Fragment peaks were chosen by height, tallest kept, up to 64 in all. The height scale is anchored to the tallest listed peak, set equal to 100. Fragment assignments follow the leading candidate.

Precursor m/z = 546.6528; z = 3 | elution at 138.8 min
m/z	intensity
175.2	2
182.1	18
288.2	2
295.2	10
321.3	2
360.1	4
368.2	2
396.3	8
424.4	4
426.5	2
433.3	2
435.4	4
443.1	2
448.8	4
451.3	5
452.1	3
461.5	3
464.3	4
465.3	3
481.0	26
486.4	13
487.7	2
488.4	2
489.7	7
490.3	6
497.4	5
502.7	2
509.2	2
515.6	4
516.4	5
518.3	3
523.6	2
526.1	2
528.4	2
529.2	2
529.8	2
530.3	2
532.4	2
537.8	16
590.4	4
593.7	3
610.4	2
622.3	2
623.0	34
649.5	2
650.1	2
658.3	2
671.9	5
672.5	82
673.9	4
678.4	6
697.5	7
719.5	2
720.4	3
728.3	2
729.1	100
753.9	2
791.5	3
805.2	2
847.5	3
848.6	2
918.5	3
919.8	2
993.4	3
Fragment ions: 182.1 is y1; 295.2 is y2; 678.4 is y6; 791.5 is y7; 396.3 is y7^2; 590.4 is b3; 847.5 is b5; 481.0 is b6^2; 623.0 is b9^2; 672.5 is b10^2; 729.1 is b11^2
Proposed peptides: {"[TMTpro]-VSVEQIANVVLY": "90%"}
Modified residues: a TMTpro tag on the N-terminus
Chemical formula: C69[13C]7H125N15[15N]2O22
Explained intensity: 62%
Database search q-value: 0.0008
Source protein: S-arrestin (Sag, P20443)
Residues: 240-251
Species: Mus musculus
Cleavage: one end was not made by the enzyme
Order not shown by the fragments: V1-V3, E4-Q5, A7-V9

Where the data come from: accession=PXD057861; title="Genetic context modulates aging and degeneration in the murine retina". Species of origin: Mus musculus. Sample details: material: retina; mixed conditions: nine mouse strains at 4, 12 and 18 months, both sexes, plus pooled carrier channel. The peptides come from proteins digested with trypsin. Instrument and fragmentation method: Orbitrap Eclipse, CID. MS2 resolution: low (0.5 m/z tolerance).